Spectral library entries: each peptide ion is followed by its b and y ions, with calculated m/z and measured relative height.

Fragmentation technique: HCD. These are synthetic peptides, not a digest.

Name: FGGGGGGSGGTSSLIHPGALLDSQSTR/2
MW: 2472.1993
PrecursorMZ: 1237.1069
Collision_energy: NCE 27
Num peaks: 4
578.289 43 y5
1144.596 100 y11
1281.655 43 y12
1329.618 57 b16

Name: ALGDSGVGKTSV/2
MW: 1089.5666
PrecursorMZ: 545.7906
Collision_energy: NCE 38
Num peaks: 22
118.086 11 y1
185.128 100 b2
205.118 22 y2
242.150 23 b3
295.679 2 y6++
306.166 12 y3
357.177 10 b4
393.211 2 b9++
434.261 29 y4
444.209 1 b5
491.282 89 y5
590.351 16 y6
600.299 4 b7
647.372 24 y7
657.320 2 b8
734.404 33 y8
785.415 1 b9
849.431 9 y9
886.463 3 b10
906.453 49 y10
973.495 2 b11
1019.537 2 y11

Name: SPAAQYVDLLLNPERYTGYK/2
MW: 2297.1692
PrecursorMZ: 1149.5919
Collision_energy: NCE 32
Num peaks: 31
147.113 13 y1
185.092 20 b2
256.129 55 b3
310.176 15 y2
327.166 53 b4
367.198 31 y3
455.225 64 b5
468.245 20 y4
618.288 48 b6
631.309 15 y5
717.357 31 b7
787.410 20 y6
832.384 38 b8
916.452 4 y7
922.483 10 y15++
945.468 22 b9
986.512 17 y16++
1013.505 100 y8
1022.031 18 y17++
1057.549 9 y18++
1058.552 30 b10
1106.076 9 y19++
1127.548 70 y9
1171.636 5 b11
1240.632 49 y10
1285.679 4 b12
1353.716 33 y11
1466.800 36 y12
1581.827 30 y13
1680.896 15 y14
1843.959 4 y15